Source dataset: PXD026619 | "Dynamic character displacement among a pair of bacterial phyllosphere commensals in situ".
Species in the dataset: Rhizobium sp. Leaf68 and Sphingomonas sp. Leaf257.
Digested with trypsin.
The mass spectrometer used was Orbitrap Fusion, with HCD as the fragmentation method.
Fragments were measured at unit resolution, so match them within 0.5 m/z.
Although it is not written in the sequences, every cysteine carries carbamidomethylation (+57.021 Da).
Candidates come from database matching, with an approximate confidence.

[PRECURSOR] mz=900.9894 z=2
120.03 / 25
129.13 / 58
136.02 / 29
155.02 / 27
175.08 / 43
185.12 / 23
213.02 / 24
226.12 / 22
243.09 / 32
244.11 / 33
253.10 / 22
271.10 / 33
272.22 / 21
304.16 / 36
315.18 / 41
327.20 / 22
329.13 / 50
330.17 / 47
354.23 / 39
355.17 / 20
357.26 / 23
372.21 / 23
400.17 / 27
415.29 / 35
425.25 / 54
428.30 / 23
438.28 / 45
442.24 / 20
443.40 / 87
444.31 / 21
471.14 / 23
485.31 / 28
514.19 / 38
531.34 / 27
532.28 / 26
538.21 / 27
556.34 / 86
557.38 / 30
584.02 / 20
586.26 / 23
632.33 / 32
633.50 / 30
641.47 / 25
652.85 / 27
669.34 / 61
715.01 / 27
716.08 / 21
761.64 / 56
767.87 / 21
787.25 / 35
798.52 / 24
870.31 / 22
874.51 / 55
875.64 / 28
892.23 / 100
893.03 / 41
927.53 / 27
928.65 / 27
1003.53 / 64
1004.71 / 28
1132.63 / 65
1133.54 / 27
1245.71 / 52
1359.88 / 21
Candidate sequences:
1. KAATAILEELETQVER	99%
Mods: none
Formula: C77H133N21O28
Monoisotopic mass: 1799.9629 Da
Matched intensity: 55%
Bonds covered: 12 of 15
Source protein: Excinuclease ABC subunit UvrB (uvrB, A0A7Y7QYT3)
Location: 259-274
Neutral mass: 1799.964 Da
Order taken from the database: K1-A3, Q13-V14
Peak labels: 175.08 -> y1 | 304.16 -> y2 | 531.34 -> y4 | 632.33 -> y5 | 761.64 -> y6 | 874.51 -> y7 | 1003.53 -> y8 | 1132.63 -> y9 | 1245.71 -> y10 | 271.10 -> b3 | 372.21 -> b4 | 443.40 -> b5 | 556.34 -> b6 | 669.34 -> b7 | 798.52 -> b8 | 927.53 -> b9 | 253.10 -> b3-H2O | 354.23 -> b4-H2O | 425.25 -> b5-H2O | 538.21 -> b6-H2O | 243.09 -> a3 | 415.29 -> a5 | 641.47 -> a7 | 892.23 -> precursor-H2O 2+ | 444.31 -> b5 13C | 557.38 -> b6 13C | 875.64 -> y7 13C | 1004.71 -> y8 13C | 1133.54 -> y9 13C